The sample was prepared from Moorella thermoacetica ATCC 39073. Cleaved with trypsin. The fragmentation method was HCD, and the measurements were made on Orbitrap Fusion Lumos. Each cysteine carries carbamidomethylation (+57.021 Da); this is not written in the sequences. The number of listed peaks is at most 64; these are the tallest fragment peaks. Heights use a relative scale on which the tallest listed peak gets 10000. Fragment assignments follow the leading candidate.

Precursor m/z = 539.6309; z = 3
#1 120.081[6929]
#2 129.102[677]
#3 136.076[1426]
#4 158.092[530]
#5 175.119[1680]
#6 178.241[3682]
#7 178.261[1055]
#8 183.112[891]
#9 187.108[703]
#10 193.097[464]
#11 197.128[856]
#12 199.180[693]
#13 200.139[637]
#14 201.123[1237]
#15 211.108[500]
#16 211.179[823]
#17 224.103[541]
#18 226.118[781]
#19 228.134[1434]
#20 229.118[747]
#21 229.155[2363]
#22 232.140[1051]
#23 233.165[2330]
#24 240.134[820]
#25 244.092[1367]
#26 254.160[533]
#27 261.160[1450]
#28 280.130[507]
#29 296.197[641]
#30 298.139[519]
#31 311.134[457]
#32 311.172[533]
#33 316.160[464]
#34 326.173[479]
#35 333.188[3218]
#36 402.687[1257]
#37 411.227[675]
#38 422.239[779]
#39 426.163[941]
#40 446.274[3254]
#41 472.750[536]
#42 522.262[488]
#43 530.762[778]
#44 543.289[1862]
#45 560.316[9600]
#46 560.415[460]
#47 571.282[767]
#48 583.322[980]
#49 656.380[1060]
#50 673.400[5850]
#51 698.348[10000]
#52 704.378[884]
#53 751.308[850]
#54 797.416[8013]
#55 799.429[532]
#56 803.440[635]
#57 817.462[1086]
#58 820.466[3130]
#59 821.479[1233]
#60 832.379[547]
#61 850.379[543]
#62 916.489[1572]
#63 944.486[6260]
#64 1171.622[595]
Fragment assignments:
y1+ +R: 175.119
y2+ +G: 232.140
y3+ +T: 333.188
y4+ +L: 446.274
y5+ +N: 560.316
y6+ +L: 673.400
y7+ +F: 820.466
b2+ +RP: 254.160
b5+ +TLD: 583.322
b6+ +D: 698.348
b7+ +V: 797.416
b8+ +F: 944.486
b8++: 472.750
b10+ +LN: 1171.622
y1-NH3+: 158.092
y3-NH3+: 316.160
y5-NH3+: 543.289
y6-NH3+: 656.380
y7-NH3+: 803.440
a8+: 916.489
internal LN-CO: 200.139
internal LD-CO: 201.123
internal LN: 228.134
internal LD: 229.118
internal FL-CO: 233.165
internal FL: 261.160
immonium F: 120.081
Candidate: RPTLDDVFLNLTGR
Estimated confidence: confident
Modifications: none | Molecular formula: C71H117N21O22 | Precursor neutral mass: 1615.871 Da